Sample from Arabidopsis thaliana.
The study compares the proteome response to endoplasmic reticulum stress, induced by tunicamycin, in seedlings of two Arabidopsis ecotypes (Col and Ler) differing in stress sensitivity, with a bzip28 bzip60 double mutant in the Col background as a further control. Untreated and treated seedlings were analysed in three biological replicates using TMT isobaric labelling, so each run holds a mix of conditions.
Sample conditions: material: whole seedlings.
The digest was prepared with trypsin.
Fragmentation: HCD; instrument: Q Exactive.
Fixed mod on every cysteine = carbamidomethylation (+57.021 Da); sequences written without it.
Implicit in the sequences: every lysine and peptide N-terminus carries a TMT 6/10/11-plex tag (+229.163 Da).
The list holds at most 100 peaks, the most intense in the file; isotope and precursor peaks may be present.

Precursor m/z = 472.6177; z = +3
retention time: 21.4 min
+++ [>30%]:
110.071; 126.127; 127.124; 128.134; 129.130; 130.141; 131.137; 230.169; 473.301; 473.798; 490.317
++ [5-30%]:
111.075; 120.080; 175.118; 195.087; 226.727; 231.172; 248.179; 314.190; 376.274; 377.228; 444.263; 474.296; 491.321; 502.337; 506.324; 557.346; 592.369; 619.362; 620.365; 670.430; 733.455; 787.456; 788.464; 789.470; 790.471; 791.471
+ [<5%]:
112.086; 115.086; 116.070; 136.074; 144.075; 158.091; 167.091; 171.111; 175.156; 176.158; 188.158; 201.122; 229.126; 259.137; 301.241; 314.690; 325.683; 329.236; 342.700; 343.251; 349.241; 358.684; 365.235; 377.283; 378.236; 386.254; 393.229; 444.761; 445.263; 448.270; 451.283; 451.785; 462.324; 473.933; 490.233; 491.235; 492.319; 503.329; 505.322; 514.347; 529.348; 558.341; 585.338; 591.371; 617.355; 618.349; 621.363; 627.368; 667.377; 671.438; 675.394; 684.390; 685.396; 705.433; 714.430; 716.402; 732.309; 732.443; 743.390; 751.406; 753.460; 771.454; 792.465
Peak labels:
y(1)	376.27
y(3)	627.37
y(3)²⁺	314.19
y(4)	684.39
y(4)²⁺	342.70
b(1)	377.23
b(2)	490.32
b(3)	619.36
b(4)	732.44
b(5)	789.47
y(4)-NH3	667.38
b(4)-H2O	714.43
b(5)-H2O	771.45
a(1)	349.24
a(2)	462.32
a(3)	591.37
Imm-H	110.07
Imm-F	120.08
whole tag	230.17
tag reporter	126.13
tag reporter	127.12
tag reporter	128.13
tag reporter	129.13
tag reporter	130.14
tag reporter	131.14
Imm-H iso1	111.08
whole tag iso1	231.17
y(3)²⁺ iso1	314.69
y(1) iso1	377.28
b(1) iso1	378.24
b(2) iso1	491.32
b(2) iso2	492.32
b(3) iso1	620.37
b(3) iso2	621.36
Peptide: FLELGHNK
Probability: 0.99
Alternative assignments: n/a
Cleavages seen: 6 of 7
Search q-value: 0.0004
Measured neutral mass: 1414.831 Da